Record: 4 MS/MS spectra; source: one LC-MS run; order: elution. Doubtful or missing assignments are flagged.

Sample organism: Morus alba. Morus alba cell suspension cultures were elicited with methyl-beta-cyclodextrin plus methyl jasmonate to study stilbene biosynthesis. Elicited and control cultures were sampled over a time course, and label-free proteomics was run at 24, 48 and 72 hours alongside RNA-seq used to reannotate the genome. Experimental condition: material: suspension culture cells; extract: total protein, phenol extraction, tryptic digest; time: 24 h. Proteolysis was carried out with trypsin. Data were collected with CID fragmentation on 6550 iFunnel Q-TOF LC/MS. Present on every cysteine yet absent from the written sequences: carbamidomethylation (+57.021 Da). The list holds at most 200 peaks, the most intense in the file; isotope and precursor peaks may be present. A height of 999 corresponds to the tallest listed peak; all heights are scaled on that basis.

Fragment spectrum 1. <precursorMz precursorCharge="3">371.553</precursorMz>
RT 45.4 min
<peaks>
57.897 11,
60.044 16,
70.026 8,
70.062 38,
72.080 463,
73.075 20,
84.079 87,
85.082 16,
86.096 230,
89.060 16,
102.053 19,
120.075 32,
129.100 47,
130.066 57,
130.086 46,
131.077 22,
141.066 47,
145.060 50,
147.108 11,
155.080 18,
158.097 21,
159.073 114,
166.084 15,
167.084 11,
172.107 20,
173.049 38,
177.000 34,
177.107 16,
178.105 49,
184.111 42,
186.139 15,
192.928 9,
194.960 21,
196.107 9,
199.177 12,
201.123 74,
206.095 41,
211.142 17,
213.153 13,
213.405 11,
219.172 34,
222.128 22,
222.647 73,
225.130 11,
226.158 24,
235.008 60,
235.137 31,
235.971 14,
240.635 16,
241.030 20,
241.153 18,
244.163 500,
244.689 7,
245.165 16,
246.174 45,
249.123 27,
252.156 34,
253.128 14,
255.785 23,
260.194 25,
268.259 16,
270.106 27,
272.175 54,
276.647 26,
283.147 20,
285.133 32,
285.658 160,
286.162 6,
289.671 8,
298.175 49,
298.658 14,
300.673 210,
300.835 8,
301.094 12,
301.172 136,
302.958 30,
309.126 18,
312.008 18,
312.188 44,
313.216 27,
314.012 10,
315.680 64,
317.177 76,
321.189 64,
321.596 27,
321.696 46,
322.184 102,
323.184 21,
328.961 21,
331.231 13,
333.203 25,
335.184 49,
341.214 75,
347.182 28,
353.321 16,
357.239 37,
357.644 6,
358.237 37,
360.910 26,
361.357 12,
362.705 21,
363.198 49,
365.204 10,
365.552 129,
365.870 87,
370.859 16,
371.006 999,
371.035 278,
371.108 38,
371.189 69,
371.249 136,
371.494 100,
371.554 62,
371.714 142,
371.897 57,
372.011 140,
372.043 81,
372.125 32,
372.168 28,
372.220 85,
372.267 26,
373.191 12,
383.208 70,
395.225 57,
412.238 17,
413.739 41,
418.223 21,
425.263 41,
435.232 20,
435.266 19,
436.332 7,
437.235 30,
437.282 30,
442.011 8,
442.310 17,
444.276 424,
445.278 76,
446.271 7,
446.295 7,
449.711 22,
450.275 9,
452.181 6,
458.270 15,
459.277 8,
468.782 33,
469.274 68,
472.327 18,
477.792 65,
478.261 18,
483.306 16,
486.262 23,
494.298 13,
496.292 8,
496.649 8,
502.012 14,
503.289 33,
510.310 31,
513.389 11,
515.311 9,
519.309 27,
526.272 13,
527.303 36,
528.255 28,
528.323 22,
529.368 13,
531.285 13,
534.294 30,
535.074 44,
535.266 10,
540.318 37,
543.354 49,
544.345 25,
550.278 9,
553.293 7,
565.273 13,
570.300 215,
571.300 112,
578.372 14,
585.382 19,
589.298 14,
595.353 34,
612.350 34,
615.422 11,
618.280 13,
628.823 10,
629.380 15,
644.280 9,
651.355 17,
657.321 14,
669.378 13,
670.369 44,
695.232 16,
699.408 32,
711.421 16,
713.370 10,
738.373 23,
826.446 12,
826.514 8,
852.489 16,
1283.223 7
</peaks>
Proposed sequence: LERNGVIPSK 30%
Measured neutral mass: 1111.637 Da
Peak identities: y4 = 444.28 | y4(2+) = 222.65 | y5 = 543.35 | y5(2+) = 272.18 | b5 = 570.30 | b5(2+) = 285.66 | b6 = 669.38 | b6(2+) = 335.18 | y1-NH3 = 130.09 | b5-H2O(2+) = 276.65 | b6-H2O = 651.36 | precursor-H2O(3+) = 365.55 | precursor-NH3(3+) = 365.87 | precursor(3+) = 371.55 | int(IPS) = 298.18 | immonium S = 60.04 | immonium V = 72.08 | immonium L/I = 86.10 | b5(2+)+i = 286.16 | y4+i = 445.28 | b5+i = 571.30

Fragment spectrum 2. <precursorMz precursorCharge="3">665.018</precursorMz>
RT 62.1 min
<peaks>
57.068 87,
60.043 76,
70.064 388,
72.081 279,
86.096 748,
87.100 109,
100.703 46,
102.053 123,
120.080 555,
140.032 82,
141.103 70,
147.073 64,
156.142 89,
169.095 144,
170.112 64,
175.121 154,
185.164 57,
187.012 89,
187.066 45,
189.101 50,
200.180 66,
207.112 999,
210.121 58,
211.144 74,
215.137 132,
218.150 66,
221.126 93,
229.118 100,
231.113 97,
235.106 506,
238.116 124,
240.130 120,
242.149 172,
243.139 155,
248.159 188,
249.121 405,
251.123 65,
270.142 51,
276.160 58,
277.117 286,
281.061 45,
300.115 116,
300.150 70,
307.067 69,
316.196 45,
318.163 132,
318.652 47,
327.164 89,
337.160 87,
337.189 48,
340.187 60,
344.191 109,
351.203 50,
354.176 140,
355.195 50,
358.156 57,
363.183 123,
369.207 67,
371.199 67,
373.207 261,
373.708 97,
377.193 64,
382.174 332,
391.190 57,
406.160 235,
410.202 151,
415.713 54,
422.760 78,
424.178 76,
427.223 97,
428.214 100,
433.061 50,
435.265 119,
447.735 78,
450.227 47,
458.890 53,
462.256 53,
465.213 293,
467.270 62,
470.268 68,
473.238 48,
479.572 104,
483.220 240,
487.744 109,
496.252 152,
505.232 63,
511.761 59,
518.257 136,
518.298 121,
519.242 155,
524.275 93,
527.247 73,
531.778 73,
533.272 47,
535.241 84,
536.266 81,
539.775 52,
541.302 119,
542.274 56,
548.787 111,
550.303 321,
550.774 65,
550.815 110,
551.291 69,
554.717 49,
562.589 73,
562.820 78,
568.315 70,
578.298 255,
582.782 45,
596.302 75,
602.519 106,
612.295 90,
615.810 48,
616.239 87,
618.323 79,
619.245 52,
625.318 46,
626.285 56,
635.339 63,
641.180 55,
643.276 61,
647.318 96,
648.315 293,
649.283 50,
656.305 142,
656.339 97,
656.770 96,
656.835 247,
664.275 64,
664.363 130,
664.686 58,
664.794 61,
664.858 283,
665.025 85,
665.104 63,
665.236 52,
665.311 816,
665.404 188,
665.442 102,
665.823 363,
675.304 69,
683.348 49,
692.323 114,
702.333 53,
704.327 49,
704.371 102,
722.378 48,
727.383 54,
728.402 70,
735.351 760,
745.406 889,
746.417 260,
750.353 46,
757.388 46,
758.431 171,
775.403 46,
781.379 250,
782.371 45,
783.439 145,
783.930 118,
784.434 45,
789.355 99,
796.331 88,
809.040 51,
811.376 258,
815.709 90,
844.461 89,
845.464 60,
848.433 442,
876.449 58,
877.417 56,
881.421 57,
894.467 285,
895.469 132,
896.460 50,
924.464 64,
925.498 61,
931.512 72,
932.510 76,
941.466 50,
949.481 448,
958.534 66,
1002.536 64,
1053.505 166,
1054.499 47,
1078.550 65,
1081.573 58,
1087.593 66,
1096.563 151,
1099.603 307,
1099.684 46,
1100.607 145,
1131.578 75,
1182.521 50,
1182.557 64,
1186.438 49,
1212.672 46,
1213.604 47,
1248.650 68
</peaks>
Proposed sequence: EGLQPQQLPASVPTSALEK 90%
Elemental formula: C87H145N23O30 | Calculated monoisotopic mass: 1992.0528 Da | Measured neutral mass: 1992.032 Da | Residues the ladder does not order: G2-L3, P5-Q7, P13-L17, E18-K19
Peak identities: y2 = 276.16 | y7 = 745.41 | y7(2+) = 373.21 | y8 = 844.46 | y9 = 931.51 | y10 = 1002.54 | y11 = 1099.60 | y11(2+) = 550.30 | y12 = 1212.67 | y15(2+) = 783.44 | y18(2+) = 932.51 | b3 = 300.15 | b4 = 428.21 | b7 = 781.38 | b8 = 894.47 | b12 = 1248.65 | y7-H2O = 727.38 | y11-H2O = 1081.57 | y11-H2O(2+) = 541.30 | b4-H2O = 410.20 | b8-H2O = 876.45 | b11-H2O = 1131.58 | a1 = 102.05 | precursor(3+) = 665.03 | int(QPQ) = 354.18 | int(PASV) = 355.20 | immonium S = 60.04 | immonium P = 70.06 | immonium V = 72.08 | immonium L/I = 86.10 | immonium L/I+i = 87.10 | y7(2+)+i = 373.71 | y7+i = 746.42 | y8+i = 845.46 | b8+i = 895.47 | y11+i = 1100.61
Likely also present: SFFTLSGEVDTK [z=2] - b2 = 235.11 | y2 = 248.16 | b3 = 382.17 | y4 = 462.26 | b4 = 483.22 | y6 = 648.32 | y7 = 735.35 | y8 = 848.43 | y9 = 949.48

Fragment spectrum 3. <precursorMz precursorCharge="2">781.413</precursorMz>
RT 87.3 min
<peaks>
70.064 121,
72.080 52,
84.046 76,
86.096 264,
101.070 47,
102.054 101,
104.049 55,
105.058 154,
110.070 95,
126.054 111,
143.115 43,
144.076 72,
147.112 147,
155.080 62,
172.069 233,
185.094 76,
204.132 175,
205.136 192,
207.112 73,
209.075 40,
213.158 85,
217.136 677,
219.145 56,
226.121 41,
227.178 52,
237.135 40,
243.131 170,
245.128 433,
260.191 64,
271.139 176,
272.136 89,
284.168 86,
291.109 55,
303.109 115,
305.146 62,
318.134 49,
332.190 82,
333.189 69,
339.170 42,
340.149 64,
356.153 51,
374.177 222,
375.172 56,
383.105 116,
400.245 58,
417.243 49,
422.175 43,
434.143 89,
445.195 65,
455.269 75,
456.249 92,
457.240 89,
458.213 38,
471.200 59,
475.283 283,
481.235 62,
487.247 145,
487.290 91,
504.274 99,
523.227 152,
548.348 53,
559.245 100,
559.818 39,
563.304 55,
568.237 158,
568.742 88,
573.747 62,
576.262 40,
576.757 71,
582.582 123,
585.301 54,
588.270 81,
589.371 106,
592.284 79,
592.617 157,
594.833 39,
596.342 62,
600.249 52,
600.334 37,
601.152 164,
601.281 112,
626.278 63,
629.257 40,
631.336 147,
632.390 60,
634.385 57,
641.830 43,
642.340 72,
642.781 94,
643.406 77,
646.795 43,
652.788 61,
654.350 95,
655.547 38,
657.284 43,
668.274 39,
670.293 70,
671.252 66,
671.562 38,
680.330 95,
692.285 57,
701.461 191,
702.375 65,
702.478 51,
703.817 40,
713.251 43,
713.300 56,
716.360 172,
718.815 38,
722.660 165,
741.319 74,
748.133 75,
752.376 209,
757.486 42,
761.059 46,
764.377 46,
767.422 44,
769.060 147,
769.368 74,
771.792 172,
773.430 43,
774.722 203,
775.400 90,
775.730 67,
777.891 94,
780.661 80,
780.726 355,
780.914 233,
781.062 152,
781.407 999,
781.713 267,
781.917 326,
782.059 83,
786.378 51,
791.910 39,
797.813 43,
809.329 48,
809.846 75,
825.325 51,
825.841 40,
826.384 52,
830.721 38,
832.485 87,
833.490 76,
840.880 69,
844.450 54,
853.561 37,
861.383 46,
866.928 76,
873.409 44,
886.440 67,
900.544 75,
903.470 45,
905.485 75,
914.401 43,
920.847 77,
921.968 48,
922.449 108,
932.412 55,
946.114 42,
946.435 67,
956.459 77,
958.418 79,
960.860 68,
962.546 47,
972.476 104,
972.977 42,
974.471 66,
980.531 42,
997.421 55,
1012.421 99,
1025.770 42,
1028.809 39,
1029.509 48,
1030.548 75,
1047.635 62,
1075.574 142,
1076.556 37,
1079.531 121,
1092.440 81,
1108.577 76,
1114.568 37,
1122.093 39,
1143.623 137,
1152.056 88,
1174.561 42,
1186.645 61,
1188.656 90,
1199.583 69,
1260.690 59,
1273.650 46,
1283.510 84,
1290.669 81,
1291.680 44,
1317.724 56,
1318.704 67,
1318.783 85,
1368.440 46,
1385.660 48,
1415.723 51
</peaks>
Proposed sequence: MIELNEMIISQLK 90%
Elemental formula: C68H120N16O21S2 | Calculated monoisotopic mass: 1560.8255 Da | Measured neutral mass: 1560.811 Da | Residues the ladder does not order: M1-I2, N5-E6
Peak identities: y1 = 147.11 | y2 = 260.19 | y4 = 475.28 | y6 = 701.46 | y7 = 832.49 | y9 = 1075.57 | y10 = 1188.66 | y10(2+) = 594.83 | b2 = 245.13 | b3 = 374.18 | b4 = 487.25 | b7 = 861.38 | b8 = 974.47 | b10 = 1174.56 | b12 = 1415.72 | b6-NH3 = 713.30 | b8-H2O = 956.46 | a2 = 217.14 | immonium L/I = 86.10 | immonium Q = 101.07 | immonium E = 102.05 | immonium M = 104.05 | y7+i = 833.49

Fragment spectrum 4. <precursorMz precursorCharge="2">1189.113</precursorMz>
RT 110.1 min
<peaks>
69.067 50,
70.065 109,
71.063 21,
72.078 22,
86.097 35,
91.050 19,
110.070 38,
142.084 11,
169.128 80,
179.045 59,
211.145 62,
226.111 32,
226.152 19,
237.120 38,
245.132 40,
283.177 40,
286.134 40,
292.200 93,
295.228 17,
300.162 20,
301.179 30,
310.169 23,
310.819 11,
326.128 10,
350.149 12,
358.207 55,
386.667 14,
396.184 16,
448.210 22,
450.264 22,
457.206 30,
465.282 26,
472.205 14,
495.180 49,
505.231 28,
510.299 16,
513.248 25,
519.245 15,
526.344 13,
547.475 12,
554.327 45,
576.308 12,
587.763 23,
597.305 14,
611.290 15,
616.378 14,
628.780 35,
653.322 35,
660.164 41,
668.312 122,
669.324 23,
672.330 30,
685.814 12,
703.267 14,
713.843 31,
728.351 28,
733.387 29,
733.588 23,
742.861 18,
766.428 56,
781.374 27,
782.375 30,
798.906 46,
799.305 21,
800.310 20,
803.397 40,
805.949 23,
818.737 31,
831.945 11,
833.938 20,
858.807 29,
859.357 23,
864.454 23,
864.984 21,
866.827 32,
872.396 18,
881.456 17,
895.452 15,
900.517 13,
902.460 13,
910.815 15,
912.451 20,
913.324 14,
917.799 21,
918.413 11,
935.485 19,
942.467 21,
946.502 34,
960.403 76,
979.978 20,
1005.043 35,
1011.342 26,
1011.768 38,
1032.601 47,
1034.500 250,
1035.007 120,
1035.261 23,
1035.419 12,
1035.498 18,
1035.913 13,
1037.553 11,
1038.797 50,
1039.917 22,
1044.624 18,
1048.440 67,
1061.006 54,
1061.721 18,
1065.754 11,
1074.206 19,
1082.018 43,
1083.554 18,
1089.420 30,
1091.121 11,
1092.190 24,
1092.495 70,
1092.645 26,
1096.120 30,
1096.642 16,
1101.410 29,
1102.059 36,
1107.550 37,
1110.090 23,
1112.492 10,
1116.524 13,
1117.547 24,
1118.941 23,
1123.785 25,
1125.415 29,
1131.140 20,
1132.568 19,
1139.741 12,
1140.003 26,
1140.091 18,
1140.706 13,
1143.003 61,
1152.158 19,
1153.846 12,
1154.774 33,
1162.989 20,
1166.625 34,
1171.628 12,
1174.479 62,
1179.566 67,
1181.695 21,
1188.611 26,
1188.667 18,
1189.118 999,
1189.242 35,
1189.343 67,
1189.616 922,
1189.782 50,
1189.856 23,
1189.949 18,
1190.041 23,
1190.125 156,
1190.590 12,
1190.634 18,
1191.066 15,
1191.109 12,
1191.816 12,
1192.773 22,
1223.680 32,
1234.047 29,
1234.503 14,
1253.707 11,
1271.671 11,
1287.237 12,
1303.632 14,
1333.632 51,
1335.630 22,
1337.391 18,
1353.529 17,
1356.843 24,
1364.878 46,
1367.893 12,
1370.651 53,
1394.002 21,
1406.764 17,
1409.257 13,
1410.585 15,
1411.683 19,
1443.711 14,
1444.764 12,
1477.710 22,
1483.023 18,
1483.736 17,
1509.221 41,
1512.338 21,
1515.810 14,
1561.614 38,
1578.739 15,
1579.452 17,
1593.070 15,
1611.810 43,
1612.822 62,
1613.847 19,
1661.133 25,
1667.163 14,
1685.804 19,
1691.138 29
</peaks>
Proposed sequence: IPVPFPDPAGDYTILIGDWYK 90%
Elemental formula: C116H165N23O31 | Calculated monoisotopic mass: 2376.2042 Da | Measured neutral mass: 2376.211 Da | Residues the ladder does not order: P4-F5, P6-D7, P8-A9, G10-D11, Y12-T13, D18-K21
Peak identities: y4 = 611.29 | y5 = 668.31 | y6 = 781.37 | y10 = 1271.67 | y12 = 1443.71 | y14 = 1611.81 | y16(2+) = 912.45 | y18(2+) = 1034.50 | y20(2+) = 1132.57 | b2 = 211.15 | b5 = 554.33 | b7 = 766.43 | b13 = 1370.65 | b14 = 1483.74 | y12-NH3(2+) = 713.84 | b3-H2O = 292.20 | int(PFPD) = 457.21 | immonium P = 70.07 | immonium V = 72.08 | immonium L/I = 86.10 | y18(2+)+i = 1035.01 | y14+i = 1612.82